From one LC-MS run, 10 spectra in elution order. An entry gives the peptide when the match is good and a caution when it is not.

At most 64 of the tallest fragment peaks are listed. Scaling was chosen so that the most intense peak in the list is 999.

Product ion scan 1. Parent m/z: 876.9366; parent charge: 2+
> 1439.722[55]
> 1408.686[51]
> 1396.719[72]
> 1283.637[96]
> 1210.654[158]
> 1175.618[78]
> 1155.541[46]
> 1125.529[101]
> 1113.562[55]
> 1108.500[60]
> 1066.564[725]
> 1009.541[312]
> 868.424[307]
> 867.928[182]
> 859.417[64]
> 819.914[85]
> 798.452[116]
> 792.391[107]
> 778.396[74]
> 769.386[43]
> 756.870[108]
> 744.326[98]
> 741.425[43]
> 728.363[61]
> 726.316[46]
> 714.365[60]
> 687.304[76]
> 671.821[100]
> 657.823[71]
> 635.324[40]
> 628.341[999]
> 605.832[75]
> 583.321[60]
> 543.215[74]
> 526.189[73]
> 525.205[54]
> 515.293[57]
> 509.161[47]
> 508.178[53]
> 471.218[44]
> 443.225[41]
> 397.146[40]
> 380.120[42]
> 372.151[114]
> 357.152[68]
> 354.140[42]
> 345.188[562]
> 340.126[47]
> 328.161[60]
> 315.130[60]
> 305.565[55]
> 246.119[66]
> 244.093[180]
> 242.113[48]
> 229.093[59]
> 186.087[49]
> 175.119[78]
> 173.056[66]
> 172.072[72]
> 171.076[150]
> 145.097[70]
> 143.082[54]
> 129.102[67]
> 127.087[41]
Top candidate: not identified

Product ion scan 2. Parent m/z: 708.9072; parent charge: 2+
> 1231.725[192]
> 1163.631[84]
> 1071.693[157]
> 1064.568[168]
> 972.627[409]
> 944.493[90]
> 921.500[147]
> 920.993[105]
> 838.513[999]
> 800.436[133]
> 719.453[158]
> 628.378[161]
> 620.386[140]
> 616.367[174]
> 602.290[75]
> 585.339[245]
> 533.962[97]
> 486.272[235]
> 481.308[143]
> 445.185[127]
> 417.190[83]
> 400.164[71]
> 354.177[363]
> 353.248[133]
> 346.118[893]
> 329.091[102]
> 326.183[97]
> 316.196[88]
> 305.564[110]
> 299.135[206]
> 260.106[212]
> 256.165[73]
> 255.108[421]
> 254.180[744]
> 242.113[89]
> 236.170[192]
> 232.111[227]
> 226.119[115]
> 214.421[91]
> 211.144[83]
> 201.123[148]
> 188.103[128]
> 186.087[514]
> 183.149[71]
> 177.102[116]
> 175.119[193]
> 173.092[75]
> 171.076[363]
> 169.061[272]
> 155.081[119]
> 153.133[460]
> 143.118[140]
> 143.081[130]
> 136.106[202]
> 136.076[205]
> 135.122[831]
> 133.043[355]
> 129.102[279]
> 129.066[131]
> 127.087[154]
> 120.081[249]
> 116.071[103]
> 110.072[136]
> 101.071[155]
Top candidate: GQC[Carbamidomethyl]VK[Label:13C(6)]PLFGAVTK[Label:13C(6)]
Certainty: 99%
PTMs: carbamidomethylation on C3, a heavy SILAC label on K5 and a heavy SILAC label on K13
Error: +0.1 ppm
From protein: Fibrillin-1 (Fbn1, Q61554)
Taxon: Mus musculus
Matched peaks: 101.071 immonium Q | 120.081 immonium F | 129.066 internal GA | 133.043 immonium C(cam) | 135.122 y1-H2O+ | 136.106 y1-NH3+ | 153.133 y1+ | 169.061 b2-NH3+ | 183.149 internal PL-CO | 186.087 b2+ | 201.123 internal VT | 211.144 internal PL | 232.111 internal C[Carbamidomethyl]V-CO | 236.170 y2-H2O+ | 254.180 y2+ | 260.106 internal C[Carbamidomethyl]V | 329.091 b3-NH3+ | 346.118 b3+ | 353.248 y3+ | 417.190 a4+ | 445.185 b4+ | 481.308 y5+ | 486.272 internal PLFGA | 585.339 internal PLFGAV | 616.367 y11++ | 628.378 y6+ | 838.513 y8+ | 972.627 y9+ | 1064.568 b10+ | 1071.693 y10+ | 1163.631 b11+ | 1231.725 y11+

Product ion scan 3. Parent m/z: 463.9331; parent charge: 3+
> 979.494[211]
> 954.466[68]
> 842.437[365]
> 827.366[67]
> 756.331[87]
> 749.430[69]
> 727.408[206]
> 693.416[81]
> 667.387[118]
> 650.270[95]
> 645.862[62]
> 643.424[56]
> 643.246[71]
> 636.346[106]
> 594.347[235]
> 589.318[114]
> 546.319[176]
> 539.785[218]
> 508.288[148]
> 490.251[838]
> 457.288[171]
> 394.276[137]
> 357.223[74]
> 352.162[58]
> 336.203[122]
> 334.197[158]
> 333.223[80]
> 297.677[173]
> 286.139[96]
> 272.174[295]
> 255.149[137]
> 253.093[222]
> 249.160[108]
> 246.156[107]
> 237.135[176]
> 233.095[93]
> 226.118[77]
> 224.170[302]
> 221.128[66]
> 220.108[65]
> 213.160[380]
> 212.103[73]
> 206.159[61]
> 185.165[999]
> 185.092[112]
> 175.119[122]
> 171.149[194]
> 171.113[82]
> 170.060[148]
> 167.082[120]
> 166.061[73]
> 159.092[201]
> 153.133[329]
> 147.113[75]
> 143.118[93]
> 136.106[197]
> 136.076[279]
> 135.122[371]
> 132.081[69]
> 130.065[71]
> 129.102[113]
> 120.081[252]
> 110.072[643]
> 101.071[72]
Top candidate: VLVVHDGFEGLAK[Label:13C(6)]
Certainty: 99%
PTMs: a heavy SILAC label on K13
Error: +1.1 ppm
From protein: ATP-dependent 6-phosphofructokinase, muscle type (Pfkm, P47857)
Taxon: Mus musculus
Matched peaks: 110.072 immonium H | 120.081 immonium F | 135.122 y1-H2O+ | 136.106 y1-NH3+ | 143.118 internal GL-CO | 153.133 y1+ | 171.113 internal GL | 185.165 a2+ | 206.159 y2-H2O+ | 213.160 b2+ | 224.170 y2+ | 237.135 internal VH | 253.093 internal HD | 336.203 internal VVH | 352.162 internal VHD | 394.276 y4+ | 490.251 y9++ | 539.785 y10++ | 589.318 y11++ | 645.862 y12++ | 727.408 y7+ | 842.437 y8+ | 979.494 y9+

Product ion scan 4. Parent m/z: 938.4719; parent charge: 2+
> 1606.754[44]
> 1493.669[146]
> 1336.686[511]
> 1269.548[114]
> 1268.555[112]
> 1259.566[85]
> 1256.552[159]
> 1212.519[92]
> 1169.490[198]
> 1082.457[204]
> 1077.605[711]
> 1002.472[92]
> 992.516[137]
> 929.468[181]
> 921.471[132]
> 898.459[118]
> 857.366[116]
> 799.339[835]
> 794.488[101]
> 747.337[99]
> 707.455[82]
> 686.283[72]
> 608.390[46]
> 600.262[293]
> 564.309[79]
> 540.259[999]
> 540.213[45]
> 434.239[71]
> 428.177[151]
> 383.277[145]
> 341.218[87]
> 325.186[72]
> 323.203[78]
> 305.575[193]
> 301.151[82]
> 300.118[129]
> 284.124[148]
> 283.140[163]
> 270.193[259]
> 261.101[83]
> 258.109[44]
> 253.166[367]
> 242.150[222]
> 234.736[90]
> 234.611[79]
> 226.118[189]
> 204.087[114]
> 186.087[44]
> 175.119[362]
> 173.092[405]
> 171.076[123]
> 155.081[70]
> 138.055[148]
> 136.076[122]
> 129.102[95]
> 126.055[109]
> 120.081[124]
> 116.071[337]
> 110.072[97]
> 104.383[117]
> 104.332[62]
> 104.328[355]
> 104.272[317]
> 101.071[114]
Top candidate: LRLPQVSPADSGDYVCR
Certainty: 99%
PTMs: none
Error: -0.9 ppm
From protein: Basement membrane-specific heparan sulfate proteoglycan core protein (Hspg2, E9PZ16)
Taxon: Mus musculus
Matched peaks: 101.071 immonium Q | 136.076 immonium Y | 175.119 y1+ | 226.118 internal PQ | 253.166 b2-NH3+ | 261.101 y2-NH3+ | 270.193 b2+ | 284.124 internal PAD | 325.186 internal PQV | 383.277 b3+ | 428.177 internal PADSG | 540.259 y4+ | 608.390 b5+ | 707.455 b6+ | 747.337 y14++ | 794.488 b7+ | 799.339 y7+ | 929.468 precursor-H2O++ | 1077.605 b10+ | 1082.457 y10+ | 1169.490 y11+ | 1268.555 y12+ | 1269.548 y12+ isotope | 1336.686 b13+ | 1493.669 y14+ | 1606.754 y15+

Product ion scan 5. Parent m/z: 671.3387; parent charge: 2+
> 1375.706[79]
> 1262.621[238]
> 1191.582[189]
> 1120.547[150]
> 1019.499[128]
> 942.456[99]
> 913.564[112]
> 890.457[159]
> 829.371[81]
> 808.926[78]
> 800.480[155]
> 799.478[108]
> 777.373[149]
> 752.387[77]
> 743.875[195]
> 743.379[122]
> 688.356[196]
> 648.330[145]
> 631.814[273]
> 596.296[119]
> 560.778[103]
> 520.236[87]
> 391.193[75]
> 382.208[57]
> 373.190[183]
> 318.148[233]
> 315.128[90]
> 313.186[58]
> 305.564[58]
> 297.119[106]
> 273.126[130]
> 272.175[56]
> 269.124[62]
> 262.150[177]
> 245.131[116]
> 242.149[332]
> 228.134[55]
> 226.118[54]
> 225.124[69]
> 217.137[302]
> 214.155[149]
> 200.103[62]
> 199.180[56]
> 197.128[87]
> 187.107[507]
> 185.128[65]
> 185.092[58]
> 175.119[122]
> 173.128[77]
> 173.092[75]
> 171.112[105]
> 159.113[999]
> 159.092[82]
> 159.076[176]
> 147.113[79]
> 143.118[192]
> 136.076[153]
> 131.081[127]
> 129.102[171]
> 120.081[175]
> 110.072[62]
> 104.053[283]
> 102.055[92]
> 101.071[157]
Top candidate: SAAGLLDQFYEK
Certainty: 80%
Matched peaks: 101.071 immonium Q | 102.055 immonium E | 120.081 immonium F | 129.102 y1-H2O+ | 131.081 a2+ | 136.076 immonium Y | 147.113 y1+ | 159.076 b2+ | 269.124 b4-H2O+ | 382.208 b5-H2O+ | 829.371 y6+ | 942.456 y7+

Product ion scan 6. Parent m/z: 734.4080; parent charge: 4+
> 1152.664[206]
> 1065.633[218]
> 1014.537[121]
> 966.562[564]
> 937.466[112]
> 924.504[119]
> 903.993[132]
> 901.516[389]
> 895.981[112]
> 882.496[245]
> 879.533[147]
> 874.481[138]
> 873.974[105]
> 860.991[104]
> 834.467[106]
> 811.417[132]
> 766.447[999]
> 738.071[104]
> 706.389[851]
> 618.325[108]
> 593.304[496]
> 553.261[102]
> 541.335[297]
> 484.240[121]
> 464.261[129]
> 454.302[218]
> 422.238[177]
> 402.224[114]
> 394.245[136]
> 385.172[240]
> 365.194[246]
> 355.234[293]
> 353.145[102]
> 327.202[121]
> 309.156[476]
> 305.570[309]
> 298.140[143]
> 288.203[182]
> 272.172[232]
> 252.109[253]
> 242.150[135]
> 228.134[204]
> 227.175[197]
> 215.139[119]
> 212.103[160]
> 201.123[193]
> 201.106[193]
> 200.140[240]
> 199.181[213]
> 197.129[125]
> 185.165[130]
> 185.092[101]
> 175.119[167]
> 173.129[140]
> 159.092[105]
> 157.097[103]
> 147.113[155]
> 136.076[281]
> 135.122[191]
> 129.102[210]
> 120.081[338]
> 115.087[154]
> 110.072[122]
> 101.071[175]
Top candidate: NHLVEIPPNLPSSLVELRIHDN[Deamidated]RIR isolated at M+2
Certainty: 85%
PTMs: deamidation on N22
From protein: Biglycan (Bgn, P28653)
Taxon: Mus musculus
Matched peaks: 110.072 immonium H | 175.119 y1+ | 252.109 b2+ | 288.203 y2+ | 309.156 internal PPN | 365.194 b3+ | 402.224 b7++ | 422.238 internal IPPN | 464.261 b4+ | 593.304 b5+ | 706.389 b6+ | 811.417 y6+ | 924.504 y7+ | 1014.537 b9+

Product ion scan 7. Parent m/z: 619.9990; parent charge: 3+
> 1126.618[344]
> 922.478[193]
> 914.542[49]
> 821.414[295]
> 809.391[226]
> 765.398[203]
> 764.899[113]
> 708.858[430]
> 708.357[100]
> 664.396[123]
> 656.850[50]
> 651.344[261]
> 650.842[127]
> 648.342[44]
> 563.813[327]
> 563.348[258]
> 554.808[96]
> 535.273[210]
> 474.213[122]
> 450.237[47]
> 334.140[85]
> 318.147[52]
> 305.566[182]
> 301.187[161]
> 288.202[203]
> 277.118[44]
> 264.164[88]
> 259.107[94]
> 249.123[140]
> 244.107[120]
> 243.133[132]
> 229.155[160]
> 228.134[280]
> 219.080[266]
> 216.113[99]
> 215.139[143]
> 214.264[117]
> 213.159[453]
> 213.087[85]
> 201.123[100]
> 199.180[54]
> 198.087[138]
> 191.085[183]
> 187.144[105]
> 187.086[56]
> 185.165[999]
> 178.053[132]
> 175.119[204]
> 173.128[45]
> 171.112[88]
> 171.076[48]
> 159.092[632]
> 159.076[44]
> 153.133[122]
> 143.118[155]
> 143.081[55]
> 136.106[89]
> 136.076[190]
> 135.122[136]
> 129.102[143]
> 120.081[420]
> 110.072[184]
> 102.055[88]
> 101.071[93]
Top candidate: VLEFGWPDLHTPALEK[Label:13C(6)]
Certainty: 90%
PTMs: a heavy SILAC label on K16
Error: -0.9 ppm
From protein: Tensin-1 (Tns1, E9Q0S6)
Taxon: Mus musculus
Matched peaks: 102.055 immonium E | 110.072 immonium H | 120.081 immonium F | 135.122 y1-H2O+ | 136.106 y1-NH3+ | 153.133 y1+ | 159.092 immonium W | 185.165 a2+ | 213.159 b2+ | 264.164 y2-H2O+ | 334.140 internal EFG | 554.808 y10-H2O++ | 563.348 y5+ | 563.813 y10++ | 648.342 y11-NH3++ | 656.850 y11++ | 664.396 y6+ | 914.542 y8+ | 1126.618 y10+

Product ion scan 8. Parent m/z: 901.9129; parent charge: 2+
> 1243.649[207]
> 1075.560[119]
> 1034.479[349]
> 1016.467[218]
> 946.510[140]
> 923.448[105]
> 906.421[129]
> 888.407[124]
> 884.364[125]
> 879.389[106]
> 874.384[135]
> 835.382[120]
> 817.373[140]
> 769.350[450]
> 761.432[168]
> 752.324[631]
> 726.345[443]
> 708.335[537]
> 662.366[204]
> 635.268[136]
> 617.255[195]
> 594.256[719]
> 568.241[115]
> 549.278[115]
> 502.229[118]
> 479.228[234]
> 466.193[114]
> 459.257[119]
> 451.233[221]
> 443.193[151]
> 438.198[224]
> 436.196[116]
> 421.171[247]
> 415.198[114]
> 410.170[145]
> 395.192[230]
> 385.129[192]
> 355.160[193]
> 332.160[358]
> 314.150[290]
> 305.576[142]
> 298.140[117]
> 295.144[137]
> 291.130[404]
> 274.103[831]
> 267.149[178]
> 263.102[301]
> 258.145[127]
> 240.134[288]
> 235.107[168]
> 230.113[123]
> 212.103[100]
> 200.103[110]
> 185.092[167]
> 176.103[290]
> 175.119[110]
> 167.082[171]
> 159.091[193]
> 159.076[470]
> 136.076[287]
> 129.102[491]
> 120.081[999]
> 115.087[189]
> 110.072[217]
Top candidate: EKDFDSLAQPSFFDR[Deamidated]
Certainty: 90%
PTMs: citrullination on R15
Error: -2.6 ppm
From protein: Collagen alpha-2(VI) chain (Col6a2, Q02788)
Taxon: Mus musculus
Matched peaks: 120.081 immonium F | 159.076 y1-NH3+ | 167.082 internal PS-H2O | 176.103 y1+ | 185.092 internal PS | 200.103 internal AQ | 235.107 internal SF | 240.134 b2-H2O+ | 258.145 b2+ | 263.102 internal DF | 267.149 internal FF-CO | 274.103 y2-NH3+ | 291.130 y2+ | 295.144 internal FF | 314.150 internal PSF-H2O | 332.160 internal PSF | 355.160 b3-H2O+ | 410.170 internal FFD | 421.171 y3-NH3+ | 438.198 y3+ | 479.228 internal PSFF | 502.229 b4-H2O+ | 568.241 y4-NH3+ | 594.256 internal PSFFD | 617.255 b5-H2O+ | 635.268 b5+ | 752.324 y6-NH3+ | 769.350 y6+ | 817.373 b7-H2O+ | 835.382 b7+ | 888.407 b8-H2O+ | 906.421 b8+ | 1016.467 b9-H2O+ | 1034.479 b9+

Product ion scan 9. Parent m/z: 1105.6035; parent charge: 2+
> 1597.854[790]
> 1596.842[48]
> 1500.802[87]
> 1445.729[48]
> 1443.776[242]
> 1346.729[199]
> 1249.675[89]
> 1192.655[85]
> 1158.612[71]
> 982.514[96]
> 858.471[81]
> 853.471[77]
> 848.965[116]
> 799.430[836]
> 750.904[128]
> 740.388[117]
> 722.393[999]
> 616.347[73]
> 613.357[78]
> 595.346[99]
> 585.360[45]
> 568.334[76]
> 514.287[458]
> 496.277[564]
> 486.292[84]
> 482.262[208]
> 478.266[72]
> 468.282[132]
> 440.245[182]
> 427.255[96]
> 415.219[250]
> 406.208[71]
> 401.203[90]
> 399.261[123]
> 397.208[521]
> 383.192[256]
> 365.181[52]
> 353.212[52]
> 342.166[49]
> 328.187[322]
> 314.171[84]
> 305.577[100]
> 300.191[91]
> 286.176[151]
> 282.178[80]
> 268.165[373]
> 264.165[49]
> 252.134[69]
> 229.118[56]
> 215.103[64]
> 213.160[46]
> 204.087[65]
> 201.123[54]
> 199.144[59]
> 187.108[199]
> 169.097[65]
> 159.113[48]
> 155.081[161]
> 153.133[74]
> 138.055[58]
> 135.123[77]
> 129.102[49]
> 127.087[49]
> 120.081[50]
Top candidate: VSVLDVPGPPGPIEISNVSAEK[Label:13C(6)]
Certainty: 99%
PTMs: a heavy SILAC label on K22
Error: -0.6 ppm
From protein: Titin (Ttn, A2ASS6)
Taxon: Mus musculus
Matched peaks: 127.087 internal PG-CO | 135.123 y1-H2O+ | 153.133 y1+ | 155.081 internal PG | 159.113 a2+ | 169.097 b2-H2O+ | 187.108 b2+ | 201.123 internal IS | 213.160 internal VL | 215.103 internal DV | 229.118 internal LD | 252.134 internal PGP | 264.165 y2-H2O+ | 268.165 b3-H2O+ | 282.178 y2+ | 286.176 b3+ | 300.191 internal SVL | 328.187 internal VLD | 353.212 y3+ | 397.208 internal GPIE | 399.261 b4+ | 406.208 internal PGPPG | 415.219 internal SVLD | 427.255 internal VLDV | 440.245 y4+ | 486.292 a5+ | 496.277 b5-H2O+ | 514.287 b5+ | 585.360 a6+ | 595.346 b6-H2O+ | 613.357 b6+ | 722.393 y14++ | 740.388 y7+ | 750.904 y15++ | 799.430 y16++ | 848.965 y17++ | 853.471 y8+ | 982.514 y9+ | 1192.655 y11+ | 1249.675 y12+ | 1346.729 y13+ | 1443.776 y14+ | 1500.802 y15+ | 1597.854 y16+

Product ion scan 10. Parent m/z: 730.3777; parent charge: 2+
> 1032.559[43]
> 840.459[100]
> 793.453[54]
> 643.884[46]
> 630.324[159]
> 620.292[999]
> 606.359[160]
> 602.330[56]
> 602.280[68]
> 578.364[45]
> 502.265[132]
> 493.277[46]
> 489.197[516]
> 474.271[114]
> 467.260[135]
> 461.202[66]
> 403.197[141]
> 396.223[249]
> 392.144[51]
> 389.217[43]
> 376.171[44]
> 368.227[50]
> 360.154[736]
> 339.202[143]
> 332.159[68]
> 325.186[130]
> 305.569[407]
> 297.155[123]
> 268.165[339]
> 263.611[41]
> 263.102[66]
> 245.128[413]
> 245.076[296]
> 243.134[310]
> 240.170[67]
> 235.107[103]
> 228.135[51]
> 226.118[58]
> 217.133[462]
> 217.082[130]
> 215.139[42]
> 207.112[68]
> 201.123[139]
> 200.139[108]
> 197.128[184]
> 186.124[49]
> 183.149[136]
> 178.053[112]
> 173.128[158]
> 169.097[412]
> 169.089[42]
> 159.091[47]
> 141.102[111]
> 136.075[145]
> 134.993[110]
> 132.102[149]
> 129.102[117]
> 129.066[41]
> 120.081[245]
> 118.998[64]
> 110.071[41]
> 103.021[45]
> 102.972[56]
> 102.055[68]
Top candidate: AYPAVGAPIPFDEI
Certainty: 99%
PTMs: none
Error: +0.9 ppm
From protein: Collagen alpha-1(X) chain (Col10a1, Q05306)
Taxon: Mus musculus
Cleavage: one end was not made by the enzyme
Matched peaks: 102.055 immonium E | 120.081 immonium F | 132.102 y1+ | 136.075 immonium Y | 207.112 a2+ | 226.118 internal GAP | 228.135 internal AVG | 235.107 b2+ | 243.134 y2-H2O+ | 268.165 internal PAV | 325.186 internal PAVG | 332.159 b3+ | 339.202 internal GAPI | 360.154 internal PFD | 376.171 y3+ | 392.144 internal FDE | 396.223 internal PAVGA | 403.197 b4+ | 474.271 a5+ | 489.197 internal PFDE | 493.277 internal PAVGAP | 502.265 b5+ | 602.280 y5-H2O+ | 602.330 a7+ | 620.292 y5+ | 630.324 b7+ | 840.459 b9+

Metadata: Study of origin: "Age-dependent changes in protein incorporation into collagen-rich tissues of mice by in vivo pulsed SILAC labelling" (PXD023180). Species sampled: Mus musculus. Male mice were fed a heavy-lysine SILAC diet for 3-week pulses at different ages (weaning to 7 weeks, with or without a 3-week light chase; 12–15 weeks; 42–45 weeks). The study measured new protein incorporation into cartilage, bone, skin and plasma to follow proteome turnover during skeletal growth and ageing. Conditions of this sample: treatment: pulsed SILAC heavy lysine diet. Proteolytic enzyme: trypsin. Peptide fragmentation: HCD.